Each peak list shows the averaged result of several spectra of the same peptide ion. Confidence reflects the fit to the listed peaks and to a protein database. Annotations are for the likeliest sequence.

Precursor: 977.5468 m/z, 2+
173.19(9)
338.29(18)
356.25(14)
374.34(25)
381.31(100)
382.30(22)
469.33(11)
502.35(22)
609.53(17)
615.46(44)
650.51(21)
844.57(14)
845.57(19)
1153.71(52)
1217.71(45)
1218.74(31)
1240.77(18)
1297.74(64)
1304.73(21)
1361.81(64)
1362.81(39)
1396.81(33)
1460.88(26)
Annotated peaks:
mz,ion
356.25,y3-H2O
374.34,y3
381.31,b4
382.30,b4+i
502.35,y4
609.53,y10²⁺
615.46,y5
650.51,b7
845.57,y7
1217.71,y10
1218.74,y10+i
1240.77,b12
1304.73,y11
1361.81,y12
1362.81,y12+i
1460.88,y13
First choice: IPLGLVGSPM(+15.99)QMVLQNIK (0.85); alternatively IPLGLVGSPMQM(+15.99)VLQNIK (0.10)
PTMs: oxidation on M10
Theoretical neutral mass: 1953.0791 Da
Share of listed intensity explained: 73%
Cleavages seen: 10 of 17
Residues the ladder does not order: I1-G4, P9-Q11, N16-K18

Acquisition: The sample material stems from Zea mays. The technique used to fragment the peptides was HCD. Fragment m/z values are accurate only to about 0.5.